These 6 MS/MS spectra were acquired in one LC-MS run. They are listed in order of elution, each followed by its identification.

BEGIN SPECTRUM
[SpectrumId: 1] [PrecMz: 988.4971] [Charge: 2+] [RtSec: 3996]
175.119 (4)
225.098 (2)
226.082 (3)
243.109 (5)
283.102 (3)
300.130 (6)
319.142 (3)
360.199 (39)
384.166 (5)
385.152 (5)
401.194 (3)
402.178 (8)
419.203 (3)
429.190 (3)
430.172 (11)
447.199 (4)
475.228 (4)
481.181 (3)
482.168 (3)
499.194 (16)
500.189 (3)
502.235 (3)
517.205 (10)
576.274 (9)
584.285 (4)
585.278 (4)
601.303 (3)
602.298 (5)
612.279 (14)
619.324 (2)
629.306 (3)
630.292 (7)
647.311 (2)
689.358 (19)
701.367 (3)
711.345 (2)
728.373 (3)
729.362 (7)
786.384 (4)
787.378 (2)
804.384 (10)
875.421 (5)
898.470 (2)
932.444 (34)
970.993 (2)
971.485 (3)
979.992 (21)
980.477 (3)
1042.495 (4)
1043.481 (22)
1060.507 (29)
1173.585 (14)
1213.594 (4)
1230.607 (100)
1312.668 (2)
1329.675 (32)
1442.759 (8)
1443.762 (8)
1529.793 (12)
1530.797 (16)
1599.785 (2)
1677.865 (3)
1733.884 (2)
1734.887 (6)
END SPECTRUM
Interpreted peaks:
y12 1230.607
y3 360.199
y9 932.444
y13 1329.675
y10 1060.507
y10-NH3 1043.481
y6 689.358
y15+i 1530.797
y11 1173.585
y15 1529.793
b4-NH3 430.172
b5-NH3 517.205
y7 804.384
y5 576.274
y14+i 1443.762
y14 1442.759
b6-NH3 630.292
b7-NH3 729.362
b3 300.130
b2 243.109
y8 875.421
y1 175.119
y4 475.228
y10-H2O 1042.495
b8-NH3 786.384
b4 447.199
b3-NH3 283.102
b2-NH3 226.082
internal-NGF 319.142
a4 419.203
b4-H2O 429.190
b7-H2O 728.373
b6-H2O 629.306
b6 647.311
b2-H2O 225.098
b9-H2O 898.470
y17 1733.884
a6 619.324
Best candidate: QNGFSLVGIQGADITDGQR (prob. 99%)
Modifications: none
Calculated monoisotopic mass: 1974.9759 Da
Source protein: Fimbrin (SMACR_06170, A0A8S8ZRL9)
Residues: 490-508
Taxon: Sordaria macrospora
Order taken from the database: Q1-N2, G17-Q18

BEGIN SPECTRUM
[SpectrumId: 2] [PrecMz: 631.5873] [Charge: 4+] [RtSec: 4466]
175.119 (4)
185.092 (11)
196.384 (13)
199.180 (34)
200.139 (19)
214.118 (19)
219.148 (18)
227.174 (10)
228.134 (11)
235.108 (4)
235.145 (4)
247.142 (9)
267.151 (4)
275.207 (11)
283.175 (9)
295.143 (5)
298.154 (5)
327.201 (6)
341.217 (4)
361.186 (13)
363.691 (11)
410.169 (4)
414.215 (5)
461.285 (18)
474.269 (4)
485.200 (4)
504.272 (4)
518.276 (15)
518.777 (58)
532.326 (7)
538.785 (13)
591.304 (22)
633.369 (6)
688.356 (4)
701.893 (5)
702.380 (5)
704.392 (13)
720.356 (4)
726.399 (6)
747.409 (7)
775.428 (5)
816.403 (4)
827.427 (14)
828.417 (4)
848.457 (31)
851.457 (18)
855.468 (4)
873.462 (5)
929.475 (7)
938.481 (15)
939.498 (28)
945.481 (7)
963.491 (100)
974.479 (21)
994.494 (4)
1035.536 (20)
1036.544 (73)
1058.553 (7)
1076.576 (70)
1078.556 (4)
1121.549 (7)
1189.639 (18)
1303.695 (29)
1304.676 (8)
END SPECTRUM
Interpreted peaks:
y8 963.491
y9 1076.576
y7 848.457
y11 1303.695
b9 974.479
internal-VN 214.118
internal-FV-CO 219.148
y10 1189.639
y3 461.285
b8 827.427
internal-FVN 361.186
y9²⁺ 538.785
y2 275.207
a3 228.134
internal-FV 247.142
internal-PGK 283.175
y4 532.326
b10 1121.549
y8-H2O 945.481
y9-H2O 1058.553
y6 747.409
y5 633.369
internal-VNL 327.201
y13²⁺ 775.428
internal-FF 295.143
b8²⁺ 414.215
y12²⁺ 701.893
internal-NLL 341.217
internal-FVNL 474.269
internal-DFF 410.169
Best candidate: TPGKLTNDFFVNLLDTNTAWKK (prob. 99%)
Modifications: none
Calculated monoisotopic mass: 2522.3169 Da
Source protein: Catalase-peroxidase (katG, A0A8S8ZXI8)
Residues: 613-634
Taxon: Sordaria macrospora
Order taken from the database: T1-D8
Likely also present: ILPSFLSSLER [z=2] - y1 175.119, b2 227.174, y4 504.272, y5 591.304, y6 704.392, y7 851.457, y9 1035.536

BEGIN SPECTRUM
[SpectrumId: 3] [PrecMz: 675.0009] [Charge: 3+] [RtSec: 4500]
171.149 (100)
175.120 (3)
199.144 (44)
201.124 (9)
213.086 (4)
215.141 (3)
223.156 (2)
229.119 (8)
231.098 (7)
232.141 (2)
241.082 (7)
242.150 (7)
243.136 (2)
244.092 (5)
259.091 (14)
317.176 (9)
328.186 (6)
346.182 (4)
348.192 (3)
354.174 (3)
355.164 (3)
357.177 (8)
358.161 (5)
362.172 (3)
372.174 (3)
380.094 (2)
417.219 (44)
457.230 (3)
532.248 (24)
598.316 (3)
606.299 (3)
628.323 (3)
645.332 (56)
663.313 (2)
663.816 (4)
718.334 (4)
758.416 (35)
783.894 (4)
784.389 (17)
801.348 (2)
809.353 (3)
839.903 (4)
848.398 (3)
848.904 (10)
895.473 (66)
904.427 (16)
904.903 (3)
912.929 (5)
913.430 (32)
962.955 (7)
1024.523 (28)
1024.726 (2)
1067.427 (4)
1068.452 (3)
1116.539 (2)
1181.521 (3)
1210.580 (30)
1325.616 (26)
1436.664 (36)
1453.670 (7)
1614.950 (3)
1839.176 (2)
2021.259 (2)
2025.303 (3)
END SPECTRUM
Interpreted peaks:
a2 171.149
y8 895.473
y6 645.332
b2 199.144
y4 417.219
y12-NH3 1436.664
y7 758.416
y10 1210.580
y9 1024.523
y11 1325.616
y5 532.248
y15-NH3²⁺ 904.427
internal-EE 259.091
internal-VE-CO 201.124
internal-VE 229.119
internal-LQD 357.177
y12 1453.670
internal-LQ 242.150
internal-EE-H2O 241.082
internal-EE-CO 231.098
b3 328.186
y15²⁺ 912.929
internal-QD 244.092
internal-VEE 358.161
y3 346.182
y13²⁺ 783.894
y12-H2O²⁺ 718.334
y14-NH3²⁺ 839.903
b4 457.230
y1 175.120
y14²⁺ 848.398
internal-EEL 372.174
internal-EL-CO 215.141
y2 232.141
internal-EL 243.136
y11²⁺ 663.313
Best candidate: VVEELQDWEHILDANGR (prob. 99%)
Modifications: none
Calculated monoisotopic mass: 2021.9807 Da
Source protein: White collar 2 protein (SMACR_00185, A0A8S9A0X4)
Residues: 163-179
Taxon: Sordaria macrospora
Order taken from the database: none

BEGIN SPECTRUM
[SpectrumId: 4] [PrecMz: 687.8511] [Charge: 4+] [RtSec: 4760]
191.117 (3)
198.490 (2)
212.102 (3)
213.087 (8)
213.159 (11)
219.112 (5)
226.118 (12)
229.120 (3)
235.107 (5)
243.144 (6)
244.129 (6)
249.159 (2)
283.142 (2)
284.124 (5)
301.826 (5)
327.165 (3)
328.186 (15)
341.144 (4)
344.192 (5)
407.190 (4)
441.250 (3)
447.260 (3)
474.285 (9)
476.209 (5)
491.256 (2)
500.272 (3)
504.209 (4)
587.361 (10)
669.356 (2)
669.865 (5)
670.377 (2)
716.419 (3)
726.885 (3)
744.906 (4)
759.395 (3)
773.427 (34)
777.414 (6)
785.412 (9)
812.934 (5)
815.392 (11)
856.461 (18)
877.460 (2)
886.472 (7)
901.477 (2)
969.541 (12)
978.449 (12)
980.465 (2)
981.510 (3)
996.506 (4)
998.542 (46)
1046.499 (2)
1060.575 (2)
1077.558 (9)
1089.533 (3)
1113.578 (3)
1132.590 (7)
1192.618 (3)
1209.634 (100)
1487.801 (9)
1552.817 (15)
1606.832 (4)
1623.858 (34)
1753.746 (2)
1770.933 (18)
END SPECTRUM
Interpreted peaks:
y10 1209.634
y8 998.542
y14 1623.858
y6 773.427
y15 1770.933
y13 1552.817
b3 328.186
b9 978.449
internal-PQ 226.118
b8 815.392
b2 213.159
y4 587.361
y3 474.285
internal-PD 213.087
internal-NK 243.144
internal-PDA 284.124
internal-FA 219.112
internal-TNK 344.192
internal-PDAG 341.144
y14-NH3 1606.832
internal-PDAGY 504.209
y5 716.419
y8-NH3 981.510
y10-NH3 1192.618
internal-FA-CO 191.117
internal-PN 212.102
y8-NH3²⁺ 491.256
internal-PQG 283.142
y15-NH3²⁺ 877.460
y7 901.477
Best candidate: LVDFPDAGYFATNKPNPQGEIWLR (prob. 99%)
Modifications: none
Calculated monoisotopic mass: 2747.3708 Da
Source protein: AMP-dependent synthetase/ligase domain-containing protein (SMACR_01764, A0A8S9A0U6)
Residues: 496-519
Taxon: Sordaria macrospora
Order taken from the database: L1-V2, F4-G8, T12-K14, P15-N16, W22-R24
Likely also present: EEIKPMDFVIPDQIIDR [z=3] - b4 500.272, y6 759.395, y8 969.541, b9 1089.533

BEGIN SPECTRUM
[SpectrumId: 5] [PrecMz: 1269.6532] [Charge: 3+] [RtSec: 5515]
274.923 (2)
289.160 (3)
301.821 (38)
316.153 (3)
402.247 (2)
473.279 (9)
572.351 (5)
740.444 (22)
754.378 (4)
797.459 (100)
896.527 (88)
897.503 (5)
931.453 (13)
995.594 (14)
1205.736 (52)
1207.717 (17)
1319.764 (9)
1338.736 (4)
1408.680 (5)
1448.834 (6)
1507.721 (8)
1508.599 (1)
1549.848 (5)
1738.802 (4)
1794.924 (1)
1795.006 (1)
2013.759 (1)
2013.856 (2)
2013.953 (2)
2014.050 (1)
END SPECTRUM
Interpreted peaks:
y8 797.459
y9 896.527
y12 1205.736
y7 740.444
y10 995.594
y4 473.279
y13 1319.764
b14 1507.721
b13 1408.680
y18²⁺ 897.503
y5 572.351
b14²⁺ 754.378
y2 289.160
b3 316.153
y3 402.247
b18 2013.953
y34-H2O²⁺ 1794.924
Best candidate: SLDTTDATFDNKVVTEYISGTTQNPLVVGPAVALNR (prob. 90%)
Modifications: none
Calculated monoisotopic mass: 3805.9374 Da
Source protein: Uncharacterized protein (SMACR_02523, A0A8S8ZLI7)
Residues: 218-253
Taxon: Sordaria macrospora
Order taken from the database: S1-D3, T4-V13, T15-I18, S19-Q23, P25-L26, P30-A31, N35-R36

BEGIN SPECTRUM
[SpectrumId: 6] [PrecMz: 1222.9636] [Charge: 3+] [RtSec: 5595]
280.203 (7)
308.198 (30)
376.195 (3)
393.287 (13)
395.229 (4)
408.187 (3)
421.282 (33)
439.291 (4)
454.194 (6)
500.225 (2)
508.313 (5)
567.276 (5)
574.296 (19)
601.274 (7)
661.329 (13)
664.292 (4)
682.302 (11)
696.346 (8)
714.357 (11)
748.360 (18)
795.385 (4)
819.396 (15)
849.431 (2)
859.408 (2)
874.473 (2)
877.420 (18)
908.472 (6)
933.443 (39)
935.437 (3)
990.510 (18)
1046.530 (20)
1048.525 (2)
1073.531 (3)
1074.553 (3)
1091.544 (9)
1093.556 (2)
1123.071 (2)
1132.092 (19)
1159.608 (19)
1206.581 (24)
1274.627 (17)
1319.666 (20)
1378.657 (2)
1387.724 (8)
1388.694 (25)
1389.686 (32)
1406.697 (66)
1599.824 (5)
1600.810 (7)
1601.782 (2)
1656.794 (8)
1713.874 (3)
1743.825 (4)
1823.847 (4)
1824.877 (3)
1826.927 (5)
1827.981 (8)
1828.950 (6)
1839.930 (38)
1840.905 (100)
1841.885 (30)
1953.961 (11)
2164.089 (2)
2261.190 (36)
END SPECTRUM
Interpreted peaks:
y18 1840.905
b12 1406.697
y9 933.443
y22 2261.190
internal-PPII 421.282
b12-NH3 1389.686
internal-PPI 308.198
b12-H2O 1388.694
b10 1206.581
y10 1046.530
b11 1319.666
y5 574.296
y11 1159.608
b8 990.510
y7 748.360
b7 877.420
y12 1274.627
y8 819.396
y6 661.329
y19 1953.961
b6 714.357
b9 1091.544
y13 1387.724
y16 1656.794
b6-H2O 696.346
b14 1600.810
b5 601.274
internal-PSGPD 454.194
y15 1599.824
internal-PIIPS 508.313
internal-PSGPDL 567.276
internal-LSPP 395.229
y17 1743.825
b15 1713.874
b20-NH3²⁺ 1074.553
b9-H2O 1073.531
y3 376.195
b4 500.225
b7-H2O 859.408
a7 849.431
Best candidate: YAQHTLYLTDLSPPIIPSGPDLDLINASSPTSNR (prob. 99%)
Modifications: none
Calculated monoisotopic mass: 3665.8577 Da
Source protein: NAD-dependent epimerase/dehydratase domain-containing protein (SMACR_09186, A0A8S8ZFX3)
Residues: 31-64
Taxon: Sordaria macrospora
Order taken from the database: Y1-H4, P20-D21, P30-T31, S32-R34

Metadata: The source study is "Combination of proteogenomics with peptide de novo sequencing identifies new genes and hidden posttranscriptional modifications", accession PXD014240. Sampled organism(s): Sordaria macrospora. Experimental condition: strain: R19027 (wild type); genotype: wild type; genome: PRJNA391581; material: mycelium; time: 7 days; medium: BMM liquid medium; method: trypsin digestion, pH 8. Proteins were proteolysed with trypsin.